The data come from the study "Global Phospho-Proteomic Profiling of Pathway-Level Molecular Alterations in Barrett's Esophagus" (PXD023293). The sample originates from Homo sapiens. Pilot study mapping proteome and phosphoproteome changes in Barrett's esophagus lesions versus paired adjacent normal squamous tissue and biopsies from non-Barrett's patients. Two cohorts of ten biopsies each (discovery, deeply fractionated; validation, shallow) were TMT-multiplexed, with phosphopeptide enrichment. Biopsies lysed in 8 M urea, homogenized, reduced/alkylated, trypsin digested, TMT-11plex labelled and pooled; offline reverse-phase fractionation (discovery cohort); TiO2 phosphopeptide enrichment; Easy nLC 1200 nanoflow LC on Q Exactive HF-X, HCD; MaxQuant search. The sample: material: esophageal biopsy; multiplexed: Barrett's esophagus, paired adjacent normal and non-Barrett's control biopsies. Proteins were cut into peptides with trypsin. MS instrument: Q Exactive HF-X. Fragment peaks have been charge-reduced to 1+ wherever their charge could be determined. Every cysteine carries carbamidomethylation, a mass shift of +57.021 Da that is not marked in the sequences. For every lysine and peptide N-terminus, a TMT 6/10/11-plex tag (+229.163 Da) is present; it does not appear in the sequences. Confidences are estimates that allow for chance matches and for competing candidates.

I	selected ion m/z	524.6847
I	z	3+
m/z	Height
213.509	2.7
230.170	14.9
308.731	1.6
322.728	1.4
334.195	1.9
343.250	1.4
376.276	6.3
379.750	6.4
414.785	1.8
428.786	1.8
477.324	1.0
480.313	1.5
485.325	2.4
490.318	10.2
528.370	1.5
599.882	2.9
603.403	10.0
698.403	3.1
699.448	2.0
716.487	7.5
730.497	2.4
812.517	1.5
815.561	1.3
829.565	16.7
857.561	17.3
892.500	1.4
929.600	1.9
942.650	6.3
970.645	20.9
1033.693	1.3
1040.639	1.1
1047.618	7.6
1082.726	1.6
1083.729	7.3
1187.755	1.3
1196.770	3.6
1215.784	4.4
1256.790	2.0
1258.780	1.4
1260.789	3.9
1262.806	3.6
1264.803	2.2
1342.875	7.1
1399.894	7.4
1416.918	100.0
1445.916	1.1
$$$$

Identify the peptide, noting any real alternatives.
1) LLFRPLLNK - 99%

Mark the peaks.
whole tag (230.170) | b1 (343.250) | y1 (376.276) | b5^2 (428.786) | b6^2 (485.325) | y2 (490.318) | b3 (603.403) | y4 (716.487) | b7 (1082.726) | b8 (1196.770)